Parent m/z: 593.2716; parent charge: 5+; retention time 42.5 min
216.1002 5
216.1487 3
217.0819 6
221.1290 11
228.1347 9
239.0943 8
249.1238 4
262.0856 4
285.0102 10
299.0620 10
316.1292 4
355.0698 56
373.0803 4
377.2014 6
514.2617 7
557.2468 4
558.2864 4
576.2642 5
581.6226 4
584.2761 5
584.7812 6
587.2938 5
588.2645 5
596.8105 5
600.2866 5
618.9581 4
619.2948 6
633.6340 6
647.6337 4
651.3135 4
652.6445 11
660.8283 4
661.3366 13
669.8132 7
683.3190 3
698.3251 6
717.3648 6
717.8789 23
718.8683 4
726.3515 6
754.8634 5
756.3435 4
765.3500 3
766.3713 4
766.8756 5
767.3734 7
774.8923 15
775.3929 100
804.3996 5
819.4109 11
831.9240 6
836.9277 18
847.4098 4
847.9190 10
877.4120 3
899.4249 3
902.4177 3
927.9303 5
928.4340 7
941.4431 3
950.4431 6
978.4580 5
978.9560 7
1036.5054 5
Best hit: SNWEAGNTFTC[Carbamidomethyl]SVLHE[Carbamidomethyl]GLHNHHTEK - outside chance / SNWEAGNTFTC[Carbamidomethyl]SVLH[Carbamidomethyl]EGLHNHHTEK - outside chance
Neutral mass: 2961.322 Da
Identified fragments, taking the likeliest candidate: 249.1238 -> y4-17^2, 377.2014 -> y3, 514.2617 -> y4, 618.9581 -> y15^3, 619.2948 -> y15^3 isotope, 651.3135 -> y5, 652.6445 -> y16^3, 698.3251 -> y11^2, 754.8634 -> y12^2, 765.3500 -> y6, 804.3996 -> y13^2, 847.9190 -> y14^2, 902.4177 -> y7, 927.9303 -> y15^2, 928.4340 -> y15^2 isotope, 978.4580 -> y16^2, 978.9560 -> y16^2 isotope

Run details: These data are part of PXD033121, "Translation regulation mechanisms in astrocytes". Origin (species): Mus musculus. The peptides result from digestion with trypsin. Instrument and fragmentation method: Q Exactive HF, HCD.